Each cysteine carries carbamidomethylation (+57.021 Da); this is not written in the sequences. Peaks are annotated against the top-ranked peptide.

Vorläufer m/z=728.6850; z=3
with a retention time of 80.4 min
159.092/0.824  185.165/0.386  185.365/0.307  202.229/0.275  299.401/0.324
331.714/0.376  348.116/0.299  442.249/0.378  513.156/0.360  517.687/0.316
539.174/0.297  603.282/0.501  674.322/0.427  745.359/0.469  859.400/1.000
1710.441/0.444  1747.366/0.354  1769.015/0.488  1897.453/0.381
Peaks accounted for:
y5: 603.282
y6: 674.322
y7: 745.359
y8: 859.400
a2: 185.165
W immonium: 159.092
Call: VLEKPEEQWWNAANQEGR
Match confidence: 60%
Observed mass: 2183.033 Da

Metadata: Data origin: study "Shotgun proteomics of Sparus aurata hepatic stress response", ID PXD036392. The sample was taken from Sparus aurata. Conditions of this sample: material: liver; trial: overcrowding; time: 54 days. Proteins were subjected to digestion with trypsin. MS used: Q Exactive.